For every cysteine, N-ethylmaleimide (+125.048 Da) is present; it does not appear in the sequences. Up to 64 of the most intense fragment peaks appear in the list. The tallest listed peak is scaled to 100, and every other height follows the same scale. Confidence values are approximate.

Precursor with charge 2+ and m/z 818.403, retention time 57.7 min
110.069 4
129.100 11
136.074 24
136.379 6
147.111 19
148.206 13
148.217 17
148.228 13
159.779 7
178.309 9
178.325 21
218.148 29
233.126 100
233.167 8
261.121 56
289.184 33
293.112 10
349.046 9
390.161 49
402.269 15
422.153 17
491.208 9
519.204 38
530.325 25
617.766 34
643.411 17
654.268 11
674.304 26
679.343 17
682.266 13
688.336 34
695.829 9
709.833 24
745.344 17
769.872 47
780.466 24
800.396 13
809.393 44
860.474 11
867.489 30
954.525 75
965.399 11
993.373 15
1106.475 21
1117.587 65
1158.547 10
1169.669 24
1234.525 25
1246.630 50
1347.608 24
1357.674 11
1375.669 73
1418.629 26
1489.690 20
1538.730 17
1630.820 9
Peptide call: PYEEYSSHLQLAAK
Conf.: firm
Calculated monoisotopic mass: 1634.7940 Da; Matched intensity: 86%; Bond coverage: 13 of 13; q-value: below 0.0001; From protein: Small ribosomal subunit protein uS5 (FGENESH: predicted gene_3.548, A0A061AXW8); Species: Rhodotorula toruloides; Neutral mass: 1634.791 Da; Cleavage: one end was not made by the enzyme; Order not fixed by the main ion series: none
Marked peaks:
110.069 4 imm(H)
129.100 11 y1-H2O
136.074 24 imm(Y)
136.379 6 none
147.111 19 y1
148.206 13 none
148.217 17 none
148.228 13 none
159.779 7 none
178.309 9 none
178.325 21 none
218.148 29 y2
233.126 100 a2
233.167 8 none
261.121 56 b2
289.184 33 y3
293.112 10 int YE
349.046 9 none
390.161 49 b3
402.269 15 y4
422.153 17 int YEE
491.208 9 a4
519.204 38 b4
530.325 25 y5
617.766 34 b10(2+)
643.411 17 y6
654.268 11 a5
674.304 26 b11(2+)
679.343 17 y12-H2O(2+)
682.266 13 b5
688.336 34 y12(2+)
695.829 9 none
709.833 24 b12(2+)
745.344 17 b13(2+)
769.872 47 y13(2+)
780.466 24 y7
800.396 13 none
809.393 44 precursor-H2O(2+)
860.474 11 none
867.489 30 y8
954.525 75 y9
965.399 11 none
993.373 15 b8
1106.475 21 b9
1117.587 65 y10
1158.547 10 none
1169.669 24 none
1234.525 25 b10
1246.630 50 y11
1347.608 24 b11
1357.674 11 y12-H2O
1375.669 73 y12
1418.629 26 b12
1489.690 20 b13
1538.730 17 y13
1630.820 9 none

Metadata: The study's record names Yarrowia lipolytica and Rhodotorula toruloides. Cleavage enzyme: trypsin. The fragmentation method was HCD.